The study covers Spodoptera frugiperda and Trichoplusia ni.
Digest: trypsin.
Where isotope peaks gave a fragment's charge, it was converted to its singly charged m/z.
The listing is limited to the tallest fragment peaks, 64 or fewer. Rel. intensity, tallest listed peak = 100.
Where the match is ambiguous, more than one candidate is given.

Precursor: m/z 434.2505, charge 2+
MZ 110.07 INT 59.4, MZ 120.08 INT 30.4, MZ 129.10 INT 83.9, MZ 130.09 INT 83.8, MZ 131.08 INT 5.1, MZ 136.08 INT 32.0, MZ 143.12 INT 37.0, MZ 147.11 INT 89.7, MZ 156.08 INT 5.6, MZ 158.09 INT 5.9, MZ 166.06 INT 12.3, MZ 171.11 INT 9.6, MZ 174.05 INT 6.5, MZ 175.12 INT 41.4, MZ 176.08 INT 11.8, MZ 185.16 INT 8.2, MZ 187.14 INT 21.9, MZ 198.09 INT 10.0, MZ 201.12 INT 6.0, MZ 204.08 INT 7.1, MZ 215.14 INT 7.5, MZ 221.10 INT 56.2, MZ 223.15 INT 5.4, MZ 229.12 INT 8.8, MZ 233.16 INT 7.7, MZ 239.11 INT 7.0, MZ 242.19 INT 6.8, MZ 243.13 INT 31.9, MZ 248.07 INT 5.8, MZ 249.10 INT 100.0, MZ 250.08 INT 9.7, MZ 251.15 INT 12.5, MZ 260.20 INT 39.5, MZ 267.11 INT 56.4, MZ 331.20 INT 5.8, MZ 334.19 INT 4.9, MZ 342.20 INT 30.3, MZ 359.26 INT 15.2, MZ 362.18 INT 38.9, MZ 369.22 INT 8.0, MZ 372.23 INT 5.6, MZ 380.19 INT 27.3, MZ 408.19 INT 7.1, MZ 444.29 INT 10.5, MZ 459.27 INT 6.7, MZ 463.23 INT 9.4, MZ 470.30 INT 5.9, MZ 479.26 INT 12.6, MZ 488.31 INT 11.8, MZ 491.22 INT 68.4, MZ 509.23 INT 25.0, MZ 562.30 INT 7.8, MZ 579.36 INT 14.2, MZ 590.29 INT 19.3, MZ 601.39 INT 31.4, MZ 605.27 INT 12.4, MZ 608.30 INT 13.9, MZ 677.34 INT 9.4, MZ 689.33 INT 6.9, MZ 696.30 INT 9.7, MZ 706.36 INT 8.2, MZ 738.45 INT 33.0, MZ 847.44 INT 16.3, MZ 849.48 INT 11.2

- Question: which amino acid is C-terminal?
  That is lysine (K).

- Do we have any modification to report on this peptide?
  No, there is none to report.

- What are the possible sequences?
  EHLEVLK
Posterior probability: 90%
Could also be: EHIEVLK (5%)
The I/L forms fit the peaks equally well.

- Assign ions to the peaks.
  b2-H2O+ at 249.10 | y1+ at 147.11 | y1-H2O+ at 129.10 | y1-NH3+ at 130.09 | b4-H2O+ at 491.22 | immonium H at 110.07 | b2+ at 267.11 | y2+ at 260.20 | b3-H2O+ at 362.18 | y6+ at 738.45 | int LE at 243.13 | y5+ at 601.39 | int LEV at 342.20 | b3+ at 380.19 | b4+ at 509.23 | b5-H2O+ at 590.29 | y3+ at 359.26 | b5+ at 608.30 | int HLEV at 479.26 | int HL at 251.15 | y4+ at 488.31 | int EV at 229.12 | int LE-CO at 215.14 | a2+ at 239.11 | y2-H2O+ at 242.19 | int EV-CO at 201.12 | y4-H2O+ at 470.30 | int HL-CO at 223.15

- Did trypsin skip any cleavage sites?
  Zero.

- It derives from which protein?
  Exportin-5 (LOC118263828, A0A9R0EG88, Spodoptera frugiperda), residues 958 to 964; number of other genes with the same peptide: 4.

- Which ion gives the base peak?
  The ion b2-H2O+ gives the peak at m/z 249.10; it corresponds to the first 2 residues (EH), charge 1+ after loss of water.